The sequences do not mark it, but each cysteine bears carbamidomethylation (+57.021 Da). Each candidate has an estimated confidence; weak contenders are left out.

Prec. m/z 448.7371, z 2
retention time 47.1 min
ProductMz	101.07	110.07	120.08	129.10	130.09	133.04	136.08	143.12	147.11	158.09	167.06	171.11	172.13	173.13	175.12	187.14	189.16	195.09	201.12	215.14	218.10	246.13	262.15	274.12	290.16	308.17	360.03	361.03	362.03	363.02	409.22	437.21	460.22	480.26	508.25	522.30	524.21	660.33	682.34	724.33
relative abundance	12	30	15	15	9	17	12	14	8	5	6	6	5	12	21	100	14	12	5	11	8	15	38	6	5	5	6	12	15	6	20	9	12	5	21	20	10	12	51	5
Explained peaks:
133.04 → imm. C(cam)
136.08 → imm. Y
158.09 → y1-17
175.12 → y1
187.14 → a2
215.14 → b2
409.22 → y3
522.30 → y4
682.34 → y5
ID: TLCLAYR
Probability correct: 45%
Other contenders: TICIAYR (confidence 45%); TLCIAYR (confidence 5%)
The sequence fits with Ile and with Leu.
Neutral mass: 895.460 Da
Probable second peptide in the scan: HGLEAISIM[Oxidation]DSR (3+), giving b2 195.09, y2 262.15, b3 308.17, b4 437.21, b5 508.25, y4 524.21, y6 724.33

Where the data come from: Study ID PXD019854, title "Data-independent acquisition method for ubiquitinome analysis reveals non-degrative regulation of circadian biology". Source organism: Homo sapiens. Conditions of this sample: strain: U2OS; material: cells; treatment: MG132 (proteasome inhibitor); dose: 10 µM; time: 4 h; medium: DMEM with 10% fetal bovine serum; extract: diGly (K-ε-GG) antibody enrichment; fraction: pool P2. Digestion enzyme: trypsin. Precursors were fragmented using HCD; instrument: Q Exactive.